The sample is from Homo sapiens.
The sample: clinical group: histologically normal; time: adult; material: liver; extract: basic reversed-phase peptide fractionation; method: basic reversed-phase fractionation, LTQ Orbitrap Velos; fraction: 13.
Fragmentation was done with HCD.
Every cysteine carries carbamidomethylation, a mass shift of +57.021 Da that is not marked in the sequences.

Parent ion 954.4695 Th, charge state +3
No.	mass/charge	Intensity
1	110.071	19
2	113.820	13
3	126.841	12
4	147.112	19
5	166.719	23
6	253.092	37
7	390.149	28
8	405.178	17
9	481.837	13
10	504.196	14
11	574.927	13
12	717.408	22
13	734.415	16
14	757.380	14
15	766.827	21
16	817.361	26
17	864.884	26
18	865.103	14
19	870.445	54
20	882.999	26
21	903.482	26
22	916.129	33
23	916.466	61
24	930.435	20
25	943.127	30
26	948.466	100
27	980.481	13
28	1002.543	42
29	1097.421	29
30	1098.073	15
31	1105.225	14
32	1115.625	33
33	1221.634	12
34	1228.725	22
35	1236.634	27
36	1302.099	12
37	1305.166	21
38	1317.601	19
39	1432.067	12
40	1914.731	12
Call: DHHNYDISDLGQHTLIVADTENLLK
P(correct): 99%
Could also be: none in contention
PTMs: none
Calculated monoisotopic mass: 2860.3991 Da
Precursor error: -4.4 ppm
Intensity explained: 74%
Protein: Dolichyl-diphosphooligosaccharide--protein glycosyltransferase 48 kDa subunit (DDOST, P39656)
Location: 158-182
Neutral mass: 2860.387 Da
Residues the ladder does not order: D6-D9, L10-H13, A18-D19, T20-L24
Explained peaks: 147.112 -> y1; 717.408 -> y6; 903.482 -> y8; 1002.543 -> y9; 1115.625 -> y10; 1228.725 -> y11; 882.999 -> y16++; 1098.073 -> y20++; 1236.634 -> y22++; 1305.166 -> y23++; 870.445 -> y23+++; 916.129 -> y24+++; 253.092 -> b2; 390.149 -> b3; 504.196 -> b4; 1097.421 -> b9; 766.827 -> b13++; 817.361 -> b14++; 930.435 -> b16++; 864.884 -> b15-H2O++; 948.466 -> parent-H2O+++; 110.071 -> H immonium; 916.466 -> y24+++ isotope